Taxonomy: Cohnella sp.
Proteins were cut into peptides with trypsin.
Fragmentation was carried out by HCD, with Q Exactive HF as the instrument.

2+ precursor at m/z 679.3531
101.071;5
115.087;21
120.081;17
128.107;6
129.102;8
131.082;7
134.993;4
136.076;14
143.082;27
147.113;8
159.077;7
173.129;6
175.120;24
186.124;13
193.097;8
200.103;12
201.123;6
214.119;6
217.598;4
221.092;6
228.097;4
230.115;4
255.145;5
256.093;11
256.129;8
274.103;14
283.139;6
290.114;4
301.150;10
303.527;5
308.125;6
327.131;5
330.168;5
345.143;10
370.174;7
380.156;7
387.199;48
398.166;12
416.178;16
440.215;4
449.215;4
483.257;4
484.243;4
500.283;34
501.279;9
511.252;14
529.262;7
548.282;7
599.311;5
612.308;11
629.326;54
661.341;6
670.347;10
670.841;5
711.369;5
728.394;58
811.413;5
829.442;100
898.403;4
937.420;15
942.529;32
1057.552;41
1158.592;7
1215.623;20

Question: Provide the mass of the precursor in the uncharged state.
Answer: Take the m/z, subtract 1.00728, multiply what remains by 2, and you get 1356.692 Da.

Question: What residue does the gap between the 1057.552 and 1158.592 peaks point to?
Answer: Delta = 101.040; match: threonine (T) (residue mass 101.048).

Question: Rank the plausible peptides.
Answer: AAGTDLTVELPDR
Assignment confidence: 99%
Alternative assignments: none found

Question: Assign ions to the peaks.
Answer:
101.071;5 unassigned
115.087;21 a2
120.081;17 unassigned
128.107;6 unassigned
129.102;8 unassigned
131.082;7 GT-CO internal
134.993;4 unassigned
136.076;14 unassigned
143.082;27 b2
147.113;8 unassigned
159.077;7 GT internal
173.129;6 TV-CO internal
175.120;24 y1
186.124;13 unassigned
193.097;8 unassigned
200.103;12 b3
201.123;6 TV internal
214.119;6 unassigned
217.598;4 unassigned
221.092;6 unassigned
228.097;4 unassigned
230.115;4 AGT internal
255.145;5 unassigned
256.093;11 GTD-H2O internal
256.129;8 unassigned
274.103;14 GTD internal
283.139;6 b4-H2O
290.114;4 unassigned
301.150;10 b4
303.527;5 unassigned
308.125;6 unassigned
327.131;5 unassigned
330.168;5 TDL internal
345.143;10 AGTD internal
370.174;7 y3-NH3
380.156;7 unassigned
387.199;48 y3
398.166;12 b5-H2O
416.178;16 b5
440.215;4 unassigned
449.215;4 unassigned
483.257;4 y4-NH3
484.243;4 unassigned
500.283;34 y4
501.279;9 unassigned
511.252;14 b6-H2O
529.262;7 b6
548.282;7 unassigned
599.311;5 y11-H2O++
612.308;11 unassigned
629.326;54 y5
661.341;6 unassigned
670.347;10 precursor-H2O++
670.841;5 precursor-NH3++
711.369;5 b8-H2O
728.394;58 y6
811.413;5 unassigned
829.442;100 y7
898.403;4 unassigned
937.420;15 unassigned
942.529;32 y8
1057.552;41 y9
1158.592;7 y10
1215.623;20 y11

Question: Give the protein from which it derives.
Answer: Aminopeptidase (KB449_16580, A0ABT6TIN9, Cohnella hashimotonis), residues 214 to 226.

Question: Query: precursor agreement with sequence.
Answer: +2.3 ppm, based on a calculated m/z of 679.3515.

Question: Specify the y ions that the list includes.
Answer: y1, y3, y4, y5, y6, y7, y8, y9, y10 and y11.